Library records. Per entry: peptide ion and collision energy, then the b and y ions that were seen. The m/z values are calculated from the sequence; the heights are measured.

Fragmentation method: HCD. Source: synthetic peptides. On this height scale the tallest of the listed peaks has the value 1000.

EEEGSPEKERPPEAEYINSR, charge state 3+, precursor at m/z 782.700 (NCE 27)
BEGIN PEAKS
175.12 2 <y1>
259.09 9 <b2>
388.14 2 <b3>
532.19 6 <b5>
586.26 7 <b10++>
588.29 7 <y10++>
652.34 4 <y5>
666.34 5 <y11++>
730.86 8 <y12++>
747.84 3 <b13++>
783.36 1000 <b14++>
794.91 12 <y13++>
847.88 2 <b15++>
852.42 4 <y7>
859.43 3 <y14++>
907.96 68 <y15++>
951.47 8 <y16++>
979.98 20 <y17++>
981.46 2 <y8>
1042.97 2 <b18++>
1044.50 14 <y18++>
1171.52 2 <b10>
1175.57 5 <y10>
END PEAKS

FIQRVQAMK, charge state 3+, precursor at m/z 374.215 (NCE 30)
BEGIN PEAKS
147.11 858 <y1>
239.13 29 <y4++>
261.16 86 <b2>
278.15 226 <y2>
349.19 138 <y3>
366.71 57 <y6++>
430.74 1000 <y7++>
477.25 76 <y4>
487.28 569 <y8++>
576.32 63 <y5>
860.48 58 <y7>
END PEAKS

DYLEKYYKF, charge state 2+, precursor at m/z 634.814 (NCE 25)
BEGIN PEAKS
166.09 262 <y1>
279.10 1000 <b2>
294.18 343 <y2>
374.71 12 <y5++>
392.18 316 <b3>
439.23 24 <y6++>
457.24 120 <y3>
495.77 515 <y7++>
521.22 161 <b4>
552.27 130 <b8++>
577.30 458 <y8++>
620.31 188 <y4>
649.32 61 <b5>
748.40 277 <y5>
812.38 261 <b6>
877.45 443 <y6>
975.45 418 <b7>
990.53 434 <y7>
1103.54 75 <b8>
1153.59 4 <y8>
END PEAKS